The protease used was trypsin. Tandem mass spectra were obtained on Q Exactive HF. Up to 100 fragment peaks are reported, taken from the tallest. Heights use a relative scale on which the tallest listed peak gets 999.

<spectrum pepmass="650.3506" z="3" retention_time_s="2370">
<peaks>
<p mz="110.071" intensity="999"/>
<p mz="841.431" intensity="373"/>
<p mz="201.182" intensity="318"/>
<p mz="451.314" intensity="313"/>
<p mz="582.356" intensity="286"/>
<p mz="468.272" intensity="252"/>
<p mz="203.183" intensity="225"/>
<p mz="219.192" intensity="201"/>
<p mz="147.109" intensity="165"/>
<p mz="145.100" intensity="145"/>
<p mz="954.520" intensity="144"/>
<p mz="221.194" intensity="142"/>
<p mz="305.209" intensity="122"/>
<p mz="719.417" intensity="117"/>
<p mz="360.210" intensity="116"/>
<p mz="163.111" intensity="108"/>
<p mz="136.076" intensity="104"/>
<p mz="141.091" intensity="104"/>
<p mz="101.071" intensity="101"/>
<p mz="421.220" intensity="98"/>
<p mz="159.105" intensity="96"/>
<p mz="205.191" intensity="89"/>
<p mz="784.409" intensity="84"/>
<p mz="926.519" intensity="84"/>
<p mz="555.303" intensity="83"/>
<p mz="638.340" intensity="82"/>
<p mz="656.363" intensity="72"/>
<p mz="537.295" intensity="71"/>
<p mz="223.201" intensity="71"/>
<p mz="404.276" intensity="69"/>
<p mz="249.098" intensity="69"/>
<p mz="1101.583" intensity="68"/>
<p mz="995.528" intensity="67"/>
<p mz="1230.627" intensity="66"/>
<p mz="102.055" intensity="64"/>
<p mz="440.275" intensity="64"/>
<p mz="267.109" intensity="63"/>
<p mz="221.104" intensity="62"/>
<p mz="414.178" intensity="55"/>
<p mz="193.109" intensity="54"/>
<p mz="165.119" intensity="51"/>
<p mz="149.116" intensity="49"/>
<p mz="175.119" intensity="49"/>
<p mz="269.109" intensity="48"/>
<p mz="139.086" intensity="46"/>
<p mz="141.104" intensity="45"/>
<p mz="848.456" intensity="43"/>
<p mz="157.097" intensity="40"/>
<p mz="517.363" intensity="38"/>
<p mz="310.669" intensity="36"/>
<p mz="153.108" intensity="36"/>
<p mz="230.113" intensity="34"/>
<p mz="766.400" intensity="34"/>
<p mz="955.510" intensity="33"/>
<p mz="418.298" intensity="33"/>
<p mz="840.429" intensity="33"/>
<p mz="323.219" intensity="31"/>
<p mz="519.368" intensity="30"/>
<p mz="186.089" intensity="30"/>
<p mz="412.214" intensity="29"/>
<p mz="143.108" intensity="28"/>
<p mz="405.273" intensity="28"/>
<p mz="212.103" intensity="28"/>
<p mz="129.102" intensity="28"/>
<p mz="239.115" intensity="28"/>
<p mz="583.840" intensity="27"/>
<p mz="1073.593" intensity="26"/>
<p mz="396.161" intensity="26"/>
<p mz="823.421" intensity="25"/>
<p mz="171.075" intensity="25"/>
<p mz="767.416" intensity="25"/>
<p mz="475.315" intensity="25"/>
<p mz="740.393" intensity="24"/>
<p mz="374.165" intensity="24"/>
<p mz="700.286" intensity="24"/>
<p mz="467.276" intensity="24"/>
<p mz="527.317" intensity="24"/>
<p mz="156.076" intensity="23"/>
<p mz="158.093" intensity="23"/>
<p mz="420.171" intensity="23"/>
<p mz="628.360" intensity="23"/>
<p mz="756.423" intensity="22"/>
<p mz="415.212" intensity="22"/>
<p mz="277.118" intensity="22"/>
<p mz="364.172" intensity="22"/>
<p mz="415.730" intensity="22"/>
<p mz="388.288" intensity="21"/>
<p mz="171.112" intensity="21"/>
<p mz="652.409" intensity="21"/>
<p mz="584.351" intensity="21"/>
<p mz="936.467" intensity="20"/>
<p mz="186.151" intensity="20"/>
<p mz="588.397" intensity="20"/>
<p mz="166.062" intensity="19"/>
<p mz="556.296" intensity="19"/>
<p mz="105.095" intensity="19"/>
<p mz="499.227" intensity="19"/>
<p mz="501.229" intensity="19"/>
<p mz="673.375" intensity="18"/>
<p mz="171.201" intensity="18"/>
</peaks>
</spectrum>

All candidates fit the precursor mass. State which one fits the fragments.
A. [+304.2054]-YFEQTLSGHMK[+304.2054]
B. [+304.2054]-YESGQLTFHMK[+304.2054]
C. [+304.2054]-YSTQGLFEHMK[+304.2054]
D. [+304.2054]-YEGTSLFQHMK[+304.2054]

C.

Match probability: 99%
Peak identities: immonium Q (101.071) | immonium E (102.055) | immonium H (110.071) | immonium Y (136.076) | int(GL) (171.112) | int(TQ-H2O) (212.103) | int(TQ) (230.113) | int(EH-H2O) (249.098) | int(EH) (267.109) | int(FE) (277.118) | intact tag (305.209) | y3++ (360.210) | int(STQG) (374.165) | int(FEH) (414.178) | y4-H2O++ (415.730) | a1 (440.275) | y1 (451.314) | b1 (468.272) | a2 (527.317) | b2-H2O (537.295) | b2 (555.303) | y2 (582.356) | a3 (628.360) | b3-H2O (638.340) | b3 (656.363) | y3 (719.417) | b4-H2O (766.400) | b4 (784.409) | b5-H2O (823.421) | b5 (841.431) | y4 (848.456) | a6 (926.519) | b6 (954.520) | y5 (995.528) | a7 (1073.593) | b7 (1101.583) | b8 (1230.627)